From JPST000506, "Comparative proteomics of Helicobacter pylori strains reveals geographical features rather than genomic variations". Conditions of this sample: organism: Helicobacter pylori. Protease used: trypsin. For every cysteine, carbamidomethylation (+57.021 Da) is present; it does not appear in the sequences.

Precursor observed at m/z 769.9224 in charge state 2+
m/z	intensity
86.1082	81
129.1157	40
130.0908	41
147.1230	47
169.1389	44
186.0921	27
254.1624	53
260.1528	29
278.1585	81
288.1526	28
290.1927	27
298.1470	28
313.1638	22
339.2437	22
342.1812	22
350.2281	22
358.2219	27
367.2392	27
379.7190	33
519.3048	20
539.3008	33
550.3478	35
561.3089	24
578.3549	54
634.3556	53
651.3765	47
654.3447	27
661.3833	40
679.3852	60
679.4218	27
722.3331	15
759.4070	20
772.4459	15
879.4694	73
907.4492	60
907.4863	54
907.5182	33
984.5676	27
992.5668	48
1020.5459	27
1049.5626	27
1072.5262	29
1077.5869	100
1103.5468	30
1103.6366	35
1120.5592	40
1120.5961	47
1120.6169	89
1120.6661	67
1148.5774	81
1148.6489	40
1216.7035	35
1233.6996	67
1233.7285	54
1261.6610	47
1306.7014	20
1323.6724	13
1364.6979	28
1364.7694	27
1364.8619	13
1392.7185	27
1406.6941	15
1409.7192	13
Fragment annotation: 278.1585 y2 +MK, 519.3048 y5 +GAL, 254.1624 b2 +RP, 367.2392 b3 +I, 578.3549 b5 +PN, 679.3852 b6 +T, 907.4863 b8 +PM, 1020.5459 b9 +L, 1077.5869 b10 +G, 539.3008 b10^2+, 1148.6489 b11 +A, 1261.6610 b12 +L, 1392.7185 b13 +M, 130.0908 y1-17, 634.3556 y12-18^2+, 1364.7694 y13-18, 350.2281 b3-17, 561.3089 b5-17, 661.3833 b6-18, 759.4070 b7-17, 379.7190 b7-18^2+, 129.1157 a1, 339.2437 a3, 550.3478 a5, 992.5668 a9, 1233.7285 a12, 342.1812 int(PML)
Best candidate: RPIPNTPMLGALMK
Match confidence: very strong
Not ruled out: n/a
Modified residues: none; Formula: C68H119N19O17S2; Calculated mass: 1537.8473 Da; Precursor mass error: -11.1 ppm; Share of listed intensity explained: 45%; Bonds covered: 10 of 13; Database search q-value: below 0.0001; Residues whose order the peaks leave open: R1-P2, P4-N5, P7-M8